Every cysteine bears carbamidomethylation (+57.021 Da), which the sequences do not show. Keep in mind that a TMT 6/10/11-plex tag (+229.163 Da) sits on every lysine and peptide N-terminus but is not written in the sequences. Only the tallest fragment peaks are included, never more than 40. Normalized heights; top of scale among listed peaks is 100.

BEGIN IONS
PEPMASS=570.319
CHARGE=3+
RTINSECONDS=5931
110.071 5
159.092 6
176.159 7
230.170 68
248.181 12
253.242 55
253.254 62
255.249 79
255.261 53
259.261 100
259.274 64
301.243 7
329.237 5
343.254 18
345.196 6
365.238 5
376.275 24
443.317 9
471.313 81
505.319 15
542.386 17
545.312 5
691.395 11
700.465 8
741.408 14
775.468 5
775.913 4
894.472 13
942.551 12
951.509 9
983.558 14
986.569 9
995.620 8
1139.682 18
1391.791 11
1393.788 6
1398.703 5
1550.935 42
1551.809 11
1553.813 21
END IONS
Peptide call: DLSGRPYWEK, probable, 90%
PTMs: only the fixed ones | Molecular formula: C73[13C]8H123N17[15N]2O21 | Calculated mass: 1707.9350 Da | Share of listed intensity explained: 17% | Bond coverage: 6 of 9 | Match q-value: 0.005
Assignments:
230.17,tag ion
376.28,y1
505.32,y2
741.41,b5-NH3
691.40,y3
951.51,y5
159.09,immonium W
345.20,b1
545.31,b3

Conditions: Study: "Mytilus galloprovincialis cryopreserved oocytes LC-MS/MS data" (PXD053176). Organism(s): Mytilus galloprovincialis. Experimental condition: material: oocytes; multiplexed conditions: seawater control, DMSO 1.5 M, ethylene glycol 1.5 M, each cryoprotectant with flash freezing or monitored slow freezing; fraction: 6. The protease here was trypsin. Instrument = LTQ Orbitrap Elite.